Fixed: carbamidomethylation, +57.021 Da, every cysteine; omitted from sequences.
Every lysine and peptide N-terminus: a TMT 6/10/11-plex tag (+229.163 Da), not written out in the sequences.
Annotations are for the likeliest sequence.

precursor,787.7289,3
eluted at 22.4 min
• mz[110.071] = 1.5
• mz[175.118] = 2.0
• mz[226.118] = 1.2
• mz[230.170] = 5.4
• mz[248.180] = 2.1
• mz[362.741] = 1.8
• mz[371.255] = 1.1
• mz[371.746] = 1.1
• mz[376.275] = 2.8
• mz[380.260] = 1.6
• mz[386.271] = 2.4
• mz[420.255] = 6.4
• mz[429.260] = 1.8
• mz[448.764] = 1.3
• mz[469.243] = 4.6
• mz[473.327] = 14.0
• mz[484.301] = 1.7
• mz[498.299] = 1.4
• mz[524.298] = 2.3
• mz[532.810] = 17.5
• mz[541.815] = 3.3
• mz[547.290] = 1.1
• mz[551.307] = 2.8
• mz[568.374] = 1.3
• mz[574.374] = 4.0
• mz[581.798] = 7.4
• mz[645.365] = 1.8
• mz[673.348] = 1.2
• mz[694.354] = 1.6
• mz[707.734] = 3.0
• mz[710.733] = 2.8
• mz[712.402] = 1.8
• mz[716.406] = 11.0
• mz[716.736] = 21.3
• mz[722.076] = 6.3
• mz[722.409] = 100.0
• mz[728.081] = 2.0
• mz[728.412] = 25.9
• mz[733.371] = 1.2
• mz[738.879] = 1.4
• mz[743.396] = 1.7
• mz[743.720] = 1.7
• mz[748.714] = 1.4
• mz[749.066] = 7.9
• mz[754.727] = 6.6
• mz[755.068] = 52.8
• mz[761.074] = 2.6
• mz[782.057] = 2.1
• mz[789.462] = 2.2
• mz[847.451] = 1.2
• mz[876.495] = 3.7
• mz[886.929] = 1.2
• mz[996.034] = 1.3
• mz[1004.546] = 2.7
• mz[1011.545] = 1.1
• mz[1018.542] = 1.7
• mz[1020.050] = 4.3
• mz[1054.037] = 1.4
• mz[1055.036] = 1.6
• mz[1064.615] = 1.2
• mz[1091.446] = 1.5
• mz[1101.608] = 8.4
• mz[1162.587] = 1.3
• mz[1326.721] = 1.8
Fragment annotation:
  376.275 y1 +K
  473.327 y2 +P
  574.374 y3 +T
  789.462 y5 +SQ
  876.495 y6 +S
  1004.546 y7 +Q
  1101.608 y8 +P
  551.307 y8(2+)
  386.271 b1 +R
  469.243 b5(2+)
  547.290 b7(2+) +GV
  1326.721 y11-H3PO4
  568.374 b3-H3PO4
  362.741 b4-H3PO4(2+)
  420.255 b5-H3PO4(2+)
  448.764 b6-H3PO4(2+)
  498.299 b7-H3PO4(2+)
  1162.587 b8-H3PO4
  581.798 b8-H3PO4(2+)
  694.354 b10-H3PO4(2+)
  755.068 prec-H3PO4(3+)
  782.057 prec-NH3(3+)
  230.170 intact tag
Match: RLS(ph)RDGVS(ph)PQSSQTPK
Match probability: 0.99
Could also be: none close
Formula: C87[13C]8H165N27[15N]2O36P2
Theoretical neutral mass: 2360.1656 Da
Error: -0.3 ppm
Share of listed intensity explained: 34%
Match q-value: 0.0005
Protein's organism: Danio rerio
Stretches of unproven order: L2-D5, G6-V7, S12-Q13

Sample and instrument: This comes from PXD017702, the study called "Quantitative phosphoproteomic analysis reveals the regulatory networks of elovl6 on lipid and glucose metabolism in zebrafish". The sample under study is from Danio rerio. Sample conditions: material: liver; extract: IMAC phosphopeptide enrichment; tmt mix: wild type and elovl6 knockout livers. The protease used was trypsin. For these measurements the instrument was Q Exactive Plus and fragmentation was done by HCD.